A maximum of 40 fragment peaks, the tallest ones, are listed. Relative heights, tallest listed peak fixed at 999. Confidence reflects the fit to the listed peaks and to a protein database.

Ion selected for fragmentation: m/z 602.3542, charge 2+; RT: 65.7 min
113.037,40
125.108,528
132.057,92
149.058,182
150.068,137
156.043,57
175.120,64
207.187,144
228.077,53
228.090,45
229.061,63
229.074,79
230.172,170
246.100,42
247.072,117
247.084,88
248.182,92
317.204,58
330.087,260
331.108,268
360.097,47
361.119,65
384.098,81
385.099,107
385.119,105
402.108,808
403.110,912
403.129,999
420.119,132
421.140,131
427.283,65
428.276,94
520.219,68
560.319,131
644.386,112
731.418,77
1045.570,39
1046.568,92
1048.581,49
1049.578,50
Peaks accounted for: 175.12 is y1, 230.17 is whole tag, 317.20 is b1, 560.32 is y5, 644.39 is b4, 731.42 is b5
Proposed peptide: [TMT6plex]-SVLDSLNAR
Est. probability: 70%
Measured neutral mass: 1202.694 Da

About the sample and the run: Species sampled: Homo sapiens. The sample: strain: SK-MEL-28; material: melanoma cells. For digestion, trypsin was used. The mass spectrometer used was Orbitrap Exploris 480, with HCD as the fragmentation method.